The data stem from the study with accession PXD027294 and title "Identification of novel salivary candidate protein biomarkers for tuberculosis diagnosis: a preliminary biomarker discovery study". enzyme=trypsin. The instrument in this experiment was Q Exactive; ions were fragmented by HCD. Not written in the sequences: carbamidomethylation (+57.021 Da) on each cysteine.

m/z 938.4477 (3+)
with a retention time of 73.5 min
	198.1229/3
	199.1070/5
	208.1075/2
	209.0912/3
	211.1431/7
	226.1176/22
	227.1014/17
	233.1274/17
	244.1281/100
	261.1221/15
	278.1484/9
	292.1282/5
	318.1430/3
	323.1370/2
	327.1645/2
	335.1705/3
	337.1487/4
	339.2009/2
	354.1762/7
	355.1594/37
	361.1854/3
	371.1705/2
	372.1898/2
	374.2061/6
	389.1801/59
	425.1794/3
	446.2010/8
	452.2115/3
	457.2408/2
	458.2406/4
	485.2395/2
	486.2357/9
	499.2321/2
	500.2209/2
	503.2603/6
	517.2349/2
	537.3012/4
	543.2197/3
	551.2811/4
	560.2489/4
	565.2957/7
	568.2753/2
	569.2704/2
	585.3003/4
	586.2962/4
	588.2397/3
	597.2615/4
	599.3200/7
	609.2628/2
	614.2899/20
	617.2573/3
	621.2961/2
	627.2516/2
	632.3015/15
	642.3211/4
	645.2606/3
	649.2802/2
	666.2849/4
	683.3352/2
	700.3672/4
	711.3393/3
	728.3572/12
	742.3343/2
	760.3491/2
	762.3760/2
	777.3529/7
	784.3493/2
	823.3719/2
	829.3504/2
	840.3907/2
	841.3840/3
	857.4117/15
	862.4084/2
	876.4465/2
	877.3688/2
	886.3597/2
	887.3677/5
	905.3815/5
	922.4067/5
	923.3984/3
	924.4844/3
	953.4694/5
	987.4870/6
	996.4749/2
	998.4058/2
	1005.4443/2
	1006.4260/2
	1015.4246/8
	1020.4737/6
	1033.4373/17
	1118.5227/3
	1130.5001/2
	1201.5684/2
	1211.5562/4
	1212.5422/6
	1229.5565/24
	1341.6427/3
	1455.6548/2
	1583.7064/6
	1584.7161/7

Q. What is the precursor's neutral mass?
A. (m/z − 1.00728) × 3 = 2812.321 Da.

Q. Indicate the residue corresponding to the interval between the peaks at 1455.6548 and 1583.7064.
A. The gap is 128.0516, which matches glutamine (Q), residue mass 128.0586.

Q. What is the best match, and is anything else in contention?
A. FGYGYGPYQPVPEQPLYPQPYQPQ
Reliability: 99%

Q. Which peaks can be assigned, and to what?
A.
211.1431  int PL
226.1176  y2-H2O+
227.1014  y2-NH3+
233.1274  int PY-CO
244.1281  y2+
261.1221  int PY
292.1282  int YQ
318.1430  int YGP
339.2009  int QPL
354.1762  y3-H2O+
355.1594  y3-NH3+
372.1898  y3+
374.2061  int PLY
389.1801  int PYQ
425.1794  b4+
446.2010  int GPYQ
452.2115  int PEQP
486.2357  int PYQP
517.2349  y4-H2O+
551.2811  int PVPEQ
560.2489  a5+
565.2957  int PEQPL
585.3003  int PYQPV
588.2397  b5+
599.3200  int PLYPQ
614.2899  int PQPYQ
627.2516  b6-H2O+
632.3015  y5+
645.2606  b6+
711.3393  int PQPYQP
728.3572  int PEQPLY
760.3491  y6+
840.3907  y7-NH3+
857.4117  y7+
887.3677  b8-H2O+
905.3815  b8+
1005.4443  a9+
1015.4246  b9-H2O+
1020.4737  y8+
1033.4373  b9+
1130.5001  b10+
1201.5684  a11+
1211.5562  b11-H2O+
1212.5422  b11-NH3+
1229.5565  b11+
1341.6427  y11-NH3+
1455.6548  b13+
1583.7064  b14+
1584.7161  b14+ iso1

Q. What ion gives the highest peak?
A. The signal at m/z 244.1281 is annotated y2+: the last 2 residues (PQ), charge 1+.

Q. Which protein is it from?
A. Statherin (STATH, P02808), residues 33 to 56.

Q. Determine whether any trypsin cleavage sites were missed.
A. No missed sites.

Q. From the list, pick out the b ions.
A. b4, b5, b6, b8, b9, b10, b11, b13 and b14.